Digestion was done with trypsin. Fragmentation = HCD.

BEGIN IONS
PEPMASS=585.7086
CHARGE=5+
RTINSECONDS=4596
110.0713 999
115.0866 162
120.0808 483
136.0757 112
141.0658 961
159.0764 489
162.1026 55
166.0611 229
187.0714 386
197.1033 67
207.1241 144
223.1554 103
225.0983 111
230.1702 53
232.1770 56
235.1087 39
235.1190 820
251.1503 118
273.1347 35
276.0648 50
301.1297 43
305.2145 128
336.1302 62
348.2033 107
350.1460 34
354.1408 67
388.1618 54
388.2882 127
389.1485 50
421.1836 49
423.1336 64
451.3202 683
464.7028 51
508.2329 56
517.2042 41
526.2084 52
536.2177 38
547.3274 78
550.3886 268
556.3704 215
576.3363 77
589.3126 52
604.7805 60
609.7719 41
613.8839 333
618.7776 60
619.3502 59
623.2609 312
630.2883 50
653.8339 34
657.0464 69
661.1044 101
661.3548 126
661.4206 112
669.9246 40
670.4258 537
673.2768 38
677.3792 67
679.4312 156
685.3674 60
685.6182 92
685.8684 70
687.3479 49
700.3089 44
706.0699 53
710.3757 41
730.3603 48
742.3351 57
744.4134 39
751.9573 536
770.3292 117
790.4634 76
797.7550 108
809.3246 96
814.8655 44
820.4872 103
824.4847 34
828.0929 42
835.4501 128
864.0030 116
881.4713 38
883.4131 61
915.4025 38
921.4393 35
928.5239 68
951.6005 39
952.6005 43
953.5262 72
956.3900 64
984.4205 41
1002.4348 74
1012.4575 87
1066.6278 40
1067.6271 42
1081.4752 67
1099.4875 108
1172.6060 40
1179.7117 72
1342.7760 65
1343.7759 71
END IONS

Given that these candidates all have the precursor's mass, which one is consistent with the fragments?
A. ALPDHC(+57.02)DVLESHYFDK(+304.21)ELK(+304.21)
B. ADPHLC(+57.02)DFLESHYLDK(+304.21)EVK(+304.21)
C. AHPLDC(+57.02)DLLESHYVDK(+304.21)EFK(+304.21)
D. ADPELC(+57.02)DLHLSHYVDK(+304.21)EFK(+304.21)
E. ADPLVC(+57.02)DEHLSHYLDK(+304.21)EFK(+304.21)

B, peptide ADPHLC(+57.02)DFLESHYLDK(+304.21)EVK(+304.21). b and y ions matched: 5 for A, 22 for B, 6 for C, 3 for D and 3 for E.

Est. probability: 99%
Assigned peaks: y1+ (451.32) | y2+ (550.39) | y3+ (679.43) | y4++ (556.37) | y5++ (613.88) | y6++ (670.43) | y7++ (751.96) | y8++ (820.49) | y8+++ (547.33) | y9++ (864.00) | y9+++ (576.34) | y10++ (928.52) | y10+++ (619.35) | y11+++ (657.05) | y12+++ (706.07) | y13+++ (744.41) | y14+++ (797.76) | y15+++ (835.45) | b2+ (187.07) | b4+ (421.18) | b7+ (809.32) | b8+ (956.39) | y3-H2O+ (661.42) | a2+ (159.08) | int. SH-CO (197.10) | int. PH-CO (207.12) | int. HL-CO (223.16) | int. SH (225.10) | int. PH (235.12) | int. HL (251.15) | int. HY-CO (273.13) | int. C(+57.02)D (276.06) | int. HY (301.13) | int. ESH-H2O (336.13) | int. PHL (348.20) | int. DPH (350.15) | int. ESH (354.14) | int. SHY (388.16) | int. LC(+57.02)D (389.15) | int. C(+57.02)DF (423.13) | int. PHLC(+57.02) (508.23) | int. ESHY (517.20) | int. HLC(+57.02)D (526.21) | int. LC(+57.02)DF (536.22) | int. PHLC(+57.02)D (623.26) | int. DK(+304.21)E (677.38) | int. PHLC(+57.02)DF (770.33) | int. LDK(+304.21)E (790.46) | int. YLDK(+304.21) (824.48) | Imm-H (110.07) | Imm-F (120.08) | Imm-Y (136.08) | whole tag (305.21)